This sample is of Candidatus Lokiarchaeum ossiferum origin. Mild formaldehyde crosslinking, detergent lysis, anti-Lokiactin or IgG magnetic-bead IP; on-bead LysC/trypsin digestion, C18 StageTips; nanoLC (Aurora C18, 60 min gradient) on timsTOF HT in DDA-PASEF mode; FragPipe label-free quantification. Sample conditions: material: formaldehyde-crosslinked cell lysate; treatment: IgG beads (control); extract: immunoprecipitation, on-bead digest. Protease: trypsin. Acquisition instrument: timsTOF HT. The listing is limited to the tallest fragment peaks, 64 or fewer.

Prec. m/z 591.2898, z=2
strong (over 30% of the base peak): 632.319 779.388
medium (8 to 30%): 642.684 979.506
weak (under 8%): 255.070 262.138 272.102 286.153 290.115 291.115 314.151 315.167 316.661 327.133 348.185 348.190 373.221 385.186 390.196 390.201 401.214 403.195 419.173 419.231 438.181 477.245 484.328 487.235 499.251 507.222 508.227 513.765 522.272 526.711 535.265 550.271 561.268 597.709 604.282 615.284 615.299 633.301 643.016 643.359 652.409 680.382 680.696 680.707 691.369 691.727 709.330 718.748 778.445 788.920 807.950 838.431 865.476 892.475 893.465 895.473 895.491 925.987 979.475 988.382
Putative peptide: AMSLFPSIC(cam)R (almost certain)
Modifications: carbamidomethylation on C9
Theoretical neutral mass: 1180.5733 Da
Intensity explained: 65%
Bond coverage: 5 of 9
Protein's organism: Candidatus Lokiarchaeum
Neutral mass: 1180.565 Da
Order taken from the database: A1-M2, S7-R10
Peak annotations: b3-H2O at 272.102, b3 at 290.115, y5(2+) at 316.661, internal-SLF at 348.190, b4-H2O at 385.186, y6(2+) at 390.196, b4 at 403.195, a5 at 522.272, y4 at 535.265, b5 at 550.271, y5-NH3 at 615.299, y5 at 632.319, y6 at 779.388, y7 at 892.475, y8 at 979.506